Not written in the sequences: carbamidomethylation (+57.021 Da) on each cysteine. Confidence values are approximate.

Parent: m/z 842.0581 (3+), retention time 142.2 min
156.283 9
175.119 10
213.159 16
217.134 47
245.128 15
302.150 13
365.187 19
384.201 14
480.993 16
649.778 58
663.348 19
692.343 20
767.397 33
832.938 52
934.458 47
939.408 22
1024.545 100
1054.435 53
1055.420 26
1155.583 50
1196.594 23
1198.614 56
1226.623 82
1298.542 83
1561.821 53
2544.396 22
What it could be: {"GSIPVRLDADMAPFDSCAQQSMK": "90%"}
Elemental formula: C105H170N30O36S3
Calculated mass: 2523.1556 Da
Precursor mass error: -1.2 ppm
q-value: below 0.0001
Protein match: Probable sugar-binding periplasmic protein (PA3190, Q9HZ48)
Organism: Pseudomonas aeruginosa
Residues the ladder does not order: G1-D10, P13-F14, S16-C17, A18-Q20, S21-K23
Matched peaks: 365.187 -> y3 | 692.343 -> y6 | 939.408 -> y8 | 1054.435 -> y9 | 1298.542 -> y11 | 649.778 -> y11++ | 1024.545 -> b10 | 1155.583 -> b11 | 1226.623 -> b12 | 302.150 -> y5-H2O++ | 217.134 -> int(PF-CO) | 245.128 -> int(PF)

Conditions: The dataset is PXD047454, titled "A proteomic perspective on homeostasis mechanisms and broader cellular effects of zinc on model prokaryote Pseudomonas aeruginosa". Species sampled: Pseudomonas aeruginosa PAO1. The digesting enzyme was trypsin. Source instrument: Q Exactive.